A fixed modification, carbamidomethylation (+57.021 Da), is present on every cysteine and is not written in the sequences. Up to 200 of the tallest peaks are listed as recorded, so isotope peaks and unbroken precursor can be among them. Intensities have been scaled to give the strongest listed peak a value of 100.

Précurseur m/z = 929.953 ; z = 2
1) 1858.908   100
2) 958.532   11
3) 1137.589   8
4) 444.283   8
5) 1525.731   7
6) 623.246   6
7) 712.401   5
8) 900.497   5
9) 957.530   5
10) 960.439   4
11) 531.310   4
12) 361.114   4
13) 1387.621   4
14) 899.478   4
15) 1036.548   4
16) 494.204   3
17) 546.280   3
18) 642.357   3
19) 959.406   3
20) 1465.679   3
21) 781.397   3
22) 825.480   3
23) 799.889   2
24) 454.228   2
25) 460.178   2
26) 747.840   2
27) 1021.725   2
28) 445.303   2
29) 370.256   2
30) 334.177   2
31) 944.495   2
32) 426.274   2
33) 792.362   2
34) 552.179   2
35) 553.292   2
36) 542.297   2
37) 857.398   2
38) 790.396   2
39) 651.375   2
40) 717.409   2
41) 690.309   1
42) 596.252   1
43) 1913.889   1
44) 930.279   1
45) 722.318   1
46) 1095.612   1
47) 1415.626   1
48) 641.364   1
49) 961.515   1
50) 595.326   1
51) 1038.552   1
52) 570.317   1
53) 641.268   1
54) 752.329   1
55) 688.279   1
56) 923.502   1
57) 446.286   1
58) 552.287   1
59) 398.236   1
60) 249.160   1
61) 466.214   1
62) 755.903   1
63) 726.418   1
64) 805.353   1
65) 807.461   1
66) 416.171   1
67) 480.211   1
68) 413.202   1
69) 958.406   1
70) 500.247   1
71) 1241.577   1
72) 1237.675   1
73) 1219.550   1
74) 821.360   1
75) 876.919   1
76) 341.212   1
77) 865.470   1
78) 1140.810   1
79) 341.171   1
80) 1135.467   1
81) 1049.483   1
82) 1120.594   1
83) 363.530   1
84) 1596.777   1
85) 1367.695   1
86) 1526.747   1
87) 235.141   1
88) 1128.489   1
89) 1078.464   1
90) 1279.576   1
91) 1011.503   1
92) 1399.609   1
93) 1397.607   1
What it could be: {"VYACEVTHQ(-nh3)GLSSPVTK": "70%", "something else": "30%"}
Fragment assignments:
a2: 235.14
b3: 334.18
y4-18: 426.27
y4: 444.28
a4: 466.21
b4: 494.20
y5: 531.31
b5: 623.25
b6: 722.32
b14-18(2+): 747.84
b7-18: 805.35
y9: 899.48
b8: 960.44
y10: 1036.55
b10: 1128.49
y11: 1137.59
b11: 1241.58
b13-18: 1397.61
b13: 1415.63
y14: 1525.73
y14 M+1: 1526.75
y15: 1596.78
parent: 1858.91

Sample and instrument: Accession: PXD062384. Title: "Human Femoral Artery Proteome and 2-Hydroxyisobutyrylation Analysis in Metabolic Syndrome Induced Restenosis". The sample derives from Homo sapiens. enzyme=trypsin. Instrument used: timsTOF Pro. Processing: isotope clusters collapsed and converted to charge 1; other peaks left as measured.